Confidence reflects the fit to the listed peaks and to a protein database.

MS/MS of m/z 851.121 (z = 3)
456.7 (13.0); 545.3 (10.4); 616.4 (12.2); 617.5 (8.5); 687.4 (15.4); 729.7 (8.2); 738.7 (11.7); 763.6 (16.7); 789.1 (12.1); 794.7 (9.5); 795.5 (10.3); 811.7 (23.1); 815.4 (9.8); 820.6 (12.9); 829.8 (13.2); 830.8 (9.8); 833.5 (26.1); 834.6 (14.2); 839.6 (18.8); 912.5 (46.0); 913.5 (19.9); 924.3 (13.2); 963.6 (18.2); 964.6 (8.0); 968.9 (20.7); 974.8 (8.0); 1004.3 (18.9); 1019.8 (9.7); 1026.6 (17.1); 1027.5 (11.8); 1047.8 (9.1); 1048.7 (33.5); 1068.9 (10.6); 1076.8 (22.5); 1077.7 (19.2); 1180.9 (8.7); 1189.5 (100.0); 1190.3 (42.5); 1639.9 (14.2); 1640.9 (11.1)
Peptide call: LGPLDPVSAILGTQYNPQAAEQIR (very likely)
Cleavages seen: 9 of 23; Observed mass: 2550.341 Da
Peak annotations: 545.3 [y4]; 616.4 [y5]; 687.4 [y6]; 815.4 [y7]; 912.5 [y8]; 456.7 [y8²⁺]; 1026.6 [y9]; 738.7 [y13²⁺]; 963.6 [b10]; 1076.8 [b11]; 763.6 [b15²⁺]; 1639.9 [b16]; 820.6 [b16²⁺]; 968.9 [b19²⁺]; 1004.3 [b20²⁺]; 1068.9 [b21²⁺]; 811.7 [b16-H2O²⁺]; 1048.7 [a11]; 1189.5 [b23²⁺ or y10]; 913.5 [y8+i]; 964.6 [b10+i]; 1027.5 [y9+i]; 1077.7 [b11+i]; 1640.9 [b16+i]

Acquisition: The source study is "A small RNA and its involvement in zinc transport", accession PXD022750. The sample under study is from Haloferax volcanii. Experimental condition: strain: H66; genotype: wild type; material: cells; extract: cytosolic fraction; medium: Hv-Ca medium with uracil; time: exponential phase (OD650 0.6-0.74). Proteins were digested with trypsin. Recorded with CID fragmentation (instrument: LTQ Orbitrap Velos). Fragment masses are of low resolution, good to about 0.5 m/z.